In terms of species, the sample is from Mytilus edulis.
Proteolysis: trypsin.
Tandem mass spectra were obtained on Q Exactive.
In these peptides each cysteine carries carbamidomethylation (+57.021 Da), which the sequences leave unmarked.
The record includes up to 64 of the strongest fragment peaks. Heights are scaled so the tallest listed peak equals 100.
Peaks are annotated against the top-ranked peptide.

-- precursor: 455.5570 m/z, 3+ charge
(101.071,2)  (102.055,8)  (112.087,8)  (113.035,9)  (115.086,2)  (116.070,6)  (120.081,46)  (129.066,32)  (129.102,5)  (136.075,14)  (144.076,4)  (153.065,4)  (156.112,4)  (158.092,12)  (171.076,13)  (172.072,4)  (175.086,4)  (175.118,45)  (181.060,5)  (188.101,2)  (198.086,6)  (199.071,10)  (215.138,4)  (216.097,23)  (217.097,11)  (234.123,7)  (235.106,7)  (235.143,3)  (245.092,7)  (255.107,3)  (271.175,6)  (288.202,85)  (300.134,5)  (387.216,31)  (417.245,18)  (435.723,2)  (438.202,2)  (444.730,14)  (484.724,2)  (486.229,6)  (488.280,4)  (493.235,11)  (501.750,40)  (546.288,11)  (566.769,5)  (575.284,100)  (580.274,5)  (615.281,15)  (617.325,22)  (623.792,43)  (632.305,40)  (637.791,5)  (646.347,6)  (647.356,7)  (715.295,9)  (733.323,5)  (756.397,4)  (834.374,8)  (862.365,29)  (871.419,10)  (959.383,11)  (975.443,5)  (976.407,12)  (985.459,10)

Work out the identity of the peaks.
575.284 (y9(2+)), 288.202 (y2), 120.081 (immonium F), 175.118 (y1), 623.792 (y10-17(2+)), 632.305 (y10(2+)), 501.750 (y8(2+)), 387.216 (y6(2+)), 216.097 (b2), 617.325 (y5), 417.245 (y3), 444.730 (y7(2+)), 158.092 (y1-17), 546.288 (y4), 493.235 (y8-17(2+)), 871.419 (y7-17), 199.071 (b2-17), 985.459 (y8-17), 112.087 (immonium R-17), 102.055 (immonium E), 198.086 (b2-18), 486.229 (internal RAEE), 271.175 (y2-17), 566.769 (y9-17(2+)), 756.397 (y6-17), 188.101 (a2), 435.723 (y7-18(2+))

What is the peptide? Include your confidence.
  TNFNDRAEEIR 99%

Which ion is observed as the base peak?
The signal at m/z 575.284 is annotated y9(2+): the last 9 residues (FNDRAEEIR), charge 2+.

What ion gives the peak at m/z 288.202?
Assignment for m/z 288.202: y2, i.e. the last 2 residues (IR), charge 1+.